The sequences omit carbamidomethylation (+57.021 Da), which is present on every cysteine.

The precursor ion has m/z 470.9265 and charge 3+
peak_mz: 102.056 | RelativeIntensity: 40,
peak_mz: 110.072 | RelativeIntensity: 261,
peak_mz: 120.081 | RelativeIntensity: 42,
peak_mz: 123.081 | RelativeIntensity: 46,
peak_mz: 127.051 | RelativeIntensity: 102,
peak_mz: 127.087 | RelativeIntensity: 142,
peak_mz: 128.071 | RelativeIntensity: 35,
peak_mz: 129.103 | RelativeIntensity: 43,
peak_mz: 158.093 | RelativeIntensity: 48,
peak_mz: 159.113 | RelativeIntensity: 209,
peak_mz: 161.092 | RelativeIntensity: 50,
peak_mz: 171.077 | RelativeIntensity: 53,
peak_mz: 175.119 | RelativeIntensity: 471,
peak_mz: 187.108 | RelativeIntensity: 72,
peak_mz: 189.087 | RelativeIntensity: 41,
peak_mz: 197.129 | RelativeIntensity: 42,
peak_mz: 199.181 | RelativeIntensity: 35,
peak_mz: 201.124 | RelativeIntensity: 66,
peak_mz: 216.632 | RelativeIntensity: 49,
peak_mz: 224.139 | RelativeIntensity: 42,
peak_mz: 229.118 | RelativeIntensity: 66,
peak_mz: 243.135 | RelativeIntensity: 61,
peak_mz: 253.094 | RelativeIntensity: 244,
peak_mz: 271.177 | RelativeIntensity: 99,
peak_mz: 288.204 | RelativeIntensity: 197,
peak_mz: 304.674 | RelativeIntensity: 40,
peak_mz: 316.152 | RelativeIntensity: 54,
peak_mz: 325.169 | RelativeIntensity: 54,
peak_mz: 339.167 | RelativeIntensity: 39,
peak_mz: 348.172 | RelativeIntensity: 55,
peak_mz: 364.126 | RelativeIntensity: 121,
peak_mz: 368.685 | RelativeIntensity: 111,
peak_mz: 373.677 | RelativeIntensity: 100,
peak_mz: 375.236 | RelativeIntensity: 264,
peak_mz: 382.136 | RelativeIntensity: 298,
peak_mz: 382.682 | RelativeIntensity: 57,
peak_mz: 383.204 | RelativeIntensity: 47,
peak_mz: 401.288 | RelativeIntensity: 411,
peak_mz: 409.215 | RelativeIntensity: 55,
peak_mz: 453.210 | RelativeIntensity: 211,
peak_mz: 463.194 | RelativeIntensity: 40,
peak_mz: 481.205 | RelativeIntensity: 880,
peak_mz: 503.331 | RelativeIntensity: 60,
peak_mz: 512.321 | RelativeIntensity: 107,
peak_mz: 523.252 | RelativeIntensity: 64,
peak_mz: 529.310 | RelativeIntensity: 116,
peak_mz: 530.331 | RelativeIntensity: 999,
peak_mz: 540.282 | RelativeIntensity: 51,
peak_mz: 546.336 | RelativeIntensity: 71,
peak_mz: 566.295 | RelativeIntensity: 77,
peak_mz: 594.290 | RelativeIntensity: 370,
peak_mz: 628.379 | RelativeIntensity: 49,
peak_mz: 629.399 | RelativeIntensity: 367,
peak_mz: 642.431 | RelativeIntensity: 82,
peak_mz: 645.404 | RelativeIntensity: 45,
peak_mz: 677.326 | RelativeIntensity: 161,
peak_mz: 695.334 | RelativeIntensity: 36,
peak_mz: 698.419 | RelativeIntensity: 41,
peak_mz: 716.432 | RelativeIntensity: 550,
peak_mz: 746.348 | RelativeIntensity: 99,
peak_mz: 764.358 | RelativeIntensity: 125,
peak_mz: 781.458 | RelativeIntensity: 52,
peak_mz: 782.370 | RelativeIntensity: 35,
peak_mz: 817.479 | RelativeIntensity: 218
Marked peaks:
102.06: imm E
110.07: imm H
127.05: b2^2
158.09: y1-NH3
159.11: SV-CO internal
161.09: TS-CO internal
171.08: TS-H2O internal
175.12: y1
187.11: SV internal
189.09: TS internal
201.12: EV-CO internal
229.12: EV internal
243.14: EL internal
253.09: b2
271.18: y2-NH3
288.20: y2
316.15: SVE internal
339.17: b6-H2O^2
348.17: b6^2
364.13: b3-H2O
382.14: b3
382.68: b7-H2O^2
401.29: y3
453.21: a4
463.19: b4-H2O
481.21: b4
512.32: y4-H2O
530.33: y4
566.30: a5
594.29: b5
629.40: y5
677.33: b6-H2O
695.33: b6
698.42: y6-H2O
716.43: y6
764.36: b7-H2O
782.37: b7
817.48: y7
Peptide: HDEVLTSVELIR, secure, 99%
Molecular formula: C61H103N17O21
Calculated mass: 1409.7514 Da
Share of listed intensity explained: 80%
Backbone bonds with an ion: 10 of 11
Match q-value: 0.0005
Observed mass: 1409.758 Da
Order not fixed by the main ion series: H1-D2

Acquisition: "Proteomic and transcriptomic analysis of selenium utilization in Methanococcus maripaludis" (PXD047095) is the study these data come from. The sample was sourced from Methanococcus maripaludis. Recorded for this sample: strain: JJ (DSM 2067); genome: CP026606; material: cells; medium: McSe medium. The digesting enzyme was trypsin. MS/MS on Q Exactive, fragmentation by HCD.